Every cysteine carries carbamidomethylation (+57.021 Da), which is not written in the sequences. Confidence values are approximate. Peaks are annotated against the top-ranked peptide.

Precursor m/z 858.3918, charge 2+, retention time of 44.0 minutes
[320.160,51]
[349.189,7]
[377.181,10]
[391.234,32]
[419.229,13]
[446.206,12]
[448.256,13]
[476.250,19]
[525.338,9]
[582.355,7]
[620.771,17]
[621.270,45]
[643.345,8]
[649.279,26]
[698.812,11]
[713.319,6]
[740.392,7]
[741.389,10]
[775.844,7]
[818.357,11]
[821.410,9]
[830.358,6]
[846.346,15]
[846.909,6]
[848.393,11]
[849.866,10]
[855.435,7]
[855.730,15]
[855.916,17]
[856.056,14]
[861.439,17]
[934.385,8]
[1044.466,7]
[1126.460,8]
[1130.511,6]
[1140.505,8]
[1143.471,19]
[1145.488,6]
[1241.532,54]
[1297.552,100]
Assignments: y6 at 846.346; y9 +PAE at 1143.471; y10^2+ +P at 620.771; y11 +G at 1297.552; y11^2+ at 649.279; y12^2+ +V at 698.812; b3 +VGY at 320.160; b4 +V at 419.229; b5 +G at 476.250; b8 +PPA at 741.389; y9-17 at 1126.460; a4 at 391.234; a5 at 448.256; int GYVG at 377.181
Peptide candidates: {"VGYVGPPAEFNYDCK": 0.90}
Chemical formula: C78H110N18O24S
Error: +1.7 ppm
Matched intensity: 52%
Cleavages seen: 6 of 14
Precursor neutral mass: 1714.769 Da
Order not shown by the fragments: V1-Y3, P7-A8, F10-K15

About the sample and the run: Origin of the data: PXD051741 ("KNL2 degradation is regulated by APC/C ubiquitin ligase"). Source species: Arabidopsis thaliana. The sample: extract: IgG bead affinity purification, in-gel tryptic digest. Protein digestion was performed with trypsin. The data come from maXis.